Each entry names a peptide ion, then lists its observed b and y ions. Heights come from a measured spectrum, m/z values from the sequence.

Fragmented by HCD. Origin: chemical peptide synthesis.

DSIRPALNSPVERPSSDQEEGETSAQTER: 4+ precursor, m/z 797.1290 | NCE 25
175.119|18 = y1
203.066|16 = b2
285.156|10 = b5++
304.162|16 = y2
346.172|5 = y6++
396.696|18 = y7++
405.209|31 = y3
477.754|28 = b9++
533.268|38 = y4
604.305|54 = y5
691.337|85 = y6
693.675|8 = b19+++
712.321|19 = y19+++
718.386|7 = b13++
736.689|9 = b20+++
792.385|100 = y7
832.393|25 = b23+++
911.458|28 = b17++
921.427|21 = y8
954.500|33 = b9
975.487|36 = b18++
978.449|54 = y9
1040.009|45 = b19++
1104.530|51 = b20++
1107.491|20 = y10
1133.041|20 = b21++

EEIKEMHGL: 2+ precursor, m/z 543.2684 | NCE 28
132.102|15 = y1
189.123|38 = y2
259.092|94 = b2
326.182|51 = y3
357.684|18 = y6++
414.226|92 = y7++
449.210|52 = b7++
457.223|28 = y4
477.721|57 = b8++
478.747|19 = y8++
586.265|58 = y5
629.314|16 = b5
714.360|100 = y6
827.444|83 = y7
897.413|23 = b7

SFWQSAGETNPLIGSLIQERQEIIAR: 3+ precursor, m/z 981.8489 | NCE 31
175.119|11 = y1
235.108|12 = b2
246.156|3 = y2
359.240|3 = y3
421.187|17 = b3
472.324|6 = y4
549.246|7 = b4
571.817|2 = y9++
601.367|1 = y5
628.359|2 = y10++
636.278|6 = b5
684.902|2 = y11++
707.315|3 = b6
728.418|1 = y12++
729.425|1 = y6
756.928|24 = y13++
813.470|8 = y14++
870.012|3 = y15++
885.526|3 = y7
918.539|49 = y16++
975.560|22 = y17++
1026.084|43 = y18++
1090.605|15 = y19++
1108.061|2 = b20++
1119.116|90 = y20++
1154.635|56 = y21++
1198.151|100 = y22++
1262.180|27 = y23++
1355.220|5 = y24++

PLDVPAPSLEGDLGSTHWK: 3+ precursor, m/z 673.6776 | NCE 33
147.113|76 = y1
211.144|75 = b2
326.171|100 = b3
333.192|28 = y2
425.239|60 = b4
593.329|53 = b6
713.852|70 = y13++
715.352|26 = y6
777.414|30 = b8
797.897|28 = y15++
828.436|33 = y7
961.486|34 = y18++
1000.485|55 = y9
1129.527|29 = y10

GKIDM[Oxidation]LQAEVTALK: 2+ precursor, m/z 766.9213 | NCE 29
147.113|50 = y1
186.124|100 = b2
260.197|47 = y2
299.208|50 = b3
331.234|31 = y3
414.235|34 = b4
432.282|50 = y4
437.229|2 = b8++
501.750|10 = b9++
531.350|29 = y5
551.284|7 = b10++
560.308|2 = y10++
561.270|14 = b5
601.808|13 = b11++
637.326|9 = b12++
660.393|21 = y6
674.354|26 = b6
674.363|26 = y12++
731.430|54 = y7
738.411|20 = y13++
802.413|18 = b7
859.488|57 = y8
873.450|13 = b8
972.572|51 = y9
1002.492|27 = b9
1101.561|21 = b10
1119.608|23 = y10
1202.609|9 = b11
1234.635|62 = y11
1273.646|28 = b12
1347.719|23 = y12
1386.730|14 = b13

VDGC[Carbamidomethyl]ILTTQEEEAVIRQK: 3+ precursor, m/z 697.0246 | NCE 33
147.113|69 = y1
215.103|93 = b2
272.124|27 = b3
275.171|10 = y2
431.272|61 = y3
432.155|25 = b4
544.357|73 = y4
615.328|33 = y10++
643.425|50 = y5
665.852|90 = y11++
714.462|80 = y6
716.376|93 = y12++
759.371|8 = b7
772.918|100 = y13++
829.460|44 = y14++
843.505|76 = y7
937.986|30 = y16++
972.547|87 = y8
995.499|39 = y17++
1101.590|86 = y9
1229.648|44 = y10
1330.696|59 = y11
1431.744|61 = y12
1544.828|28 = y13